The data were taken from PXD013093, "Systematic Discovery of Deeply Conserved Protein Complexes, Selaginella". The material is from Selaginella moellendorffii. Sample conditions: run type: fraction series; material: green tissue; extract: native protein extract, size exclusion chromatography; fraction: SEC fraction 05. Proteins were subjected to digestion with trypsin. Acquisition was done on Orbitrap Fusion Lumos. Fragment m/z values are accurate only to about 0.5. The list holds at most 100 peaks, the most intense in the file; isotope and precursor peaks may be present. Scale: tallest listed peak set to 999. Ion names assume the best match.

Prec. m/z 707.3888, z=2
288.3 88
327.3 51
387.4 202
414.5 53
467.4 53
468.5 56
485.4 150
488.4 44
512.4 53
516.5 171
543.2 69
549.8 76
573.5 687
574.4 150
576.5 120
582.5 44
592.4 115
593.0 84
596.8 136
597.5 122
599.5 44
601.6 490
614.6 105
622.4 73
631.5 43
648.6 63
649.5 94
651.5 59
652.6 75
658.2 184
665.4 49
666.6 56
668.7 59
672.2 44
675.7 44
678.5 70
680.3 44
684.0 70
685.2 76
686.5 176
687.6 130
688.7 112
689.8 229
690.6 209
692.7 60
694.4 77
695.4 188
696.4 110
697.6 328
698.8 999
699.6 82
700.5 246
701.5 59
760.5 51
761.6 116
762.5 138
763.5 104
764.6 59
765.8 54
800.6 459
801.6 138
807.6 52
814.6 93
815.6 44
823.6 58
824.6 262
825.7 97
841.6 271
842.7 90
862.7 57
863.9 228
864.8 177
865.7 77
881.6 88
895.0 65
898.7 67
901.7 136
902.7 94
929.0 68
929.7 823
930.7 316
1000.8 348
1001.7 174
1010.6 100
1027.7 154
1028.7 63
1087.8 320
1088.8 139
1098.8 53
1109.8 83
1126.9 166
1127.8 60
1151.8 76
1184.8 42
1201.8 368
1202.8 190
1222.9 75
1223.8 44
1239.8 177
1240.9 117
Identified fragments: p-H2O²⁺ (698.8), y8 (929.7), y5 (573.5), y11²⁺ (601.6), y7 (800.6), y11 (1201.8), y9 (1000.8), y10 (1087.8), y8 13C (930.7), b8 (841.6), b8-NH3 (824.6), a7 (700.5), y3 (387.4), y11 13C (1202.8), y12²⁺ (658.2), b12 (1239.8), y6 (686.5), y9 13C (1001.7), y4 (516.5), b10 (1027.7), b5 (485.4), y5 13C (574.4), y10 13C (1088.8), y7 13C (801.6), b6-NH3 (597.5), b12 13C (1240.9), b6 (614.6), b10-NH3 (1010.6), b8-NH3 13C (825.7), b8 13C (842.7), y2 (288.3), b9-NH3 (881.6), b11-NH3 (1109.8), b9 (898.7), b10 13C (1028.7), b8-H2O (823.6), b5-NH3 (468.5), b5-H2O (467.4), b4 (414.5), a11 (1098.8), b3 (327.3), y11-NH3 (1184.8)
Plausible peptides:
1. VLNSAENLGEVLR (99%)
Mods: none; Formula: C60H104N18O21; Calculated monoisotopic mass: 1412.7623 Da; Precursor mass error: +0.5 ppm; Backbone bonds with an ion: 12 of 12; Neutral mass: 1412.763 Da; Order not shown by the fragments: none